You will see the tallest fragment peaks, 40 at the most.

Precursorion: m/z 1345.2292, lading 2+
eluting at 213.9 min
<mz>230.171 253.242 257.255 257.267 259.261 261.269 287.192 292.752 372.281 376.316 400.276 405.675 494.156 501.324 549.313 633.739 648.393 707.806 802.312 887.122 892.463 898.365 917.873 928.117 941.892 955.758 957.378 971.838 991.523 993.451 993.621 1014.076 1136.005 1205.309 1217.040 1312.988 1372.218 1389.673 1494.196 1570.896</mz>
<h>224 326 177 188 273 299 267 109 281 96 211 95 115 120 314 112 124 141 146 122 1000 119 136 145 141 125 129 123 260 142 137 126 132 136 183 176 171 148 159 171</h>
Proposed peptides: {"(tmt)-GITFEDVLVPAENVLGQEGLGFR": "highly likely, 90%"}
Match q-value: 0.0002 | Protein: Medium-chain specific acyl-CoA dehydrogenase, mitochondrial (MGAL_10B094572, A0A8B6GGQ7) | Taxon: Mytilus galloprovincialis
Peak labels:
230.171	whole tag
287.192	b1
372.281	a2
400.276	b2
501.324	b3
549.313	y5
648.393	b4
892.463	b6
991.523	b7

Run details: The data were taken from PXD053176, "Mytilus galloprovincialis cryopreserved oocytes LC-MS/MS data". Organism(s): Mytilus galloprovincialis. Conditions of this sample: material: oocytes; multiplexed conditions: seawater control, DMSO 1.5 M, ethylene glycol 1.5 M, each cryoprotectant with flash freezing or monitored slow freezing; fraction: 5. Digestion of the proteins employed trypsin. Data were collected on LTQ Orbitrap Elite.